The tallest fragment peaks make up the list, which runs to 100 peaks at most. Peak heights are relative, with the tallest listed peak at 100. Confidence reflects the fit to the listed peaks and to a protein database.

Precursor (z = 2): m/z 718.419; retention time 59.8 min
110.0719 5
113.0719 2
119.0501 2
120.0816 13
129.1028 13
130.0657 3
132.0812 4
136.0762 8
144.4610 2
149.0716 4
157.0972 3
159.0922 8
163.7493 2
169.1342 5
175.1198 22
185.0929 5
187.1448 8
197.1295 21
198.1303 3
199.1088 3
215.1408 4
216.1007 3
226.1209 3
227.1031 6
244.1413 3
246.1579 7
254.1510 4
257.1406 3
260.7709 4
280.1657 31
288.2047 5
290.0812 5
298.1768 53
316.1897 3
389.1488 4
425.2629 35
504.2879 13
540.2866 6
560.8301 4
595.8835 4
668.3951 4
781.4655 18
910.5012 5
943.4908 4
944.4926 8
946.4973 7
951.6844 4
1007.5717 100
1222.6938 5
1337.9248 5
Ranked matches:
1. LTTIPELKDHLR [high]
Calculated monoisotopic mass: 1434.8195 Da
From protein: Fermitin family homolog 3 (FERMT3, Q86UX7)
Position in protein: 346-357
Protein's organism: Homo sapiens
Measured neutral mass: 1434.823 Da
Order not fixed by the main ion series: L1-T2
Marked peaks: y8+ at 1007.5717, b3-H2O+ at 298.1768, y3+ at 425.2629, y1+ at 175.1198, b2-H2O+ at 197.1295, y6+ at 781.4655, y8++ at 504.2879, a2+ at 187.1448, int PE at 227.1031, y4+ at 540.2866, immonium H at 110.0719, y7+ at 910.5012, y2+ at 288.2047, y5+ at 668.3951, y9++ at 560.8301, b2+ at 215.1408, int PE-CO at 199.1088, b2-H2O+ isotope at 198.1303, b3+ at 316.1897

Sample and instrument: The sample material stems from Homo sapiens. For these spectra the fragmentation method was HCD.